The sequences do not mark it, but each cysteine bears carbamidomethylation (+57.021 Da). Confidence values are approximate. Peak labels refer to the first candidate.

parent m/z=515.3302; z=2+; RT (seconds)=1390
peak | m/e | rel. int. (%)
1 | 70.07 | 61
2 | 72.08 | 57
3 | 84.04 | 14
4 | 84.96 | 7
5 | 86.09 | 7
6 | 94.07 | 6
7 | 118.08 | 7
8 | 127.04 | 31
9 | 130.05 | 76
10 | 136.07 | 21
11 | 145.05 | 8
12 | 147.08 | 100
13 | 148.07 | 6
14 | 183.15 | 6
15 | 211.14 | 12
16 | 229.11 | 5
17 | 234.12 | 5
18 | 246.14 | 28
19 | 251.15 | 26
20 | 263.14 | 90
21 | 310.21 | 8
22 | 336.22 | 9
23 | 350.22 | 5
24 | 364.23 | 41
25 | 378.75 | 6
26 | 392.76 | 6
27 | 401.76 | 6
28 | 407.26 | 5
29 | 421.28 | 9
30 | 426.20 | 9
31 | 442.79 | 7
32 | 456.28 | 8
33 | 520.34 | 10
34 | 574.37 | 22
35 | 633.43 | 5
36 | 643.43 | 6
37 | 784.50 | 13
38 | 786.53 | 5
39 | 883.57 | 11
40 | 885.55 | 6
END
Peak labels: y1 (147.08); y1-NH3 (130.05); Imm-P (70.07); Imm-V (72.08); b3 (364.23); y2 (246.14); b2 (251.15); b5 (574.37); Imm-Q-NH3 (84.04); b7 (784.50); internal LP (211.14); b8 (883.57); internal LPLP (421.28); b6(2+) (336.22); internal PLV (310.21); y4 (456.28); Imm-L/I (86.09); b7(2+) (392.76)
Leading candidate: LHLPLPLVQ, 99%
Formula: C50H84N12O11
Matched intensity: 66%
Bonds covered: 6 of 8
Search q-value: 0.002
Observed mass: 1028.646 Da
Termini: one end was not made by the enzyme

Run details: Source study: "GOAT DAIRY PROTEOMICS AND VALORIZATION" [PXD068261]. The sample was sourced from Capra hircus. Recorded for this sample: strain: Murciano-Granadina; material: mature milk whey; time: full lactation; method: reversed-phase LC-MS/MS, positive mode, Q-TOF. Proteolysis was carried out with trypsin.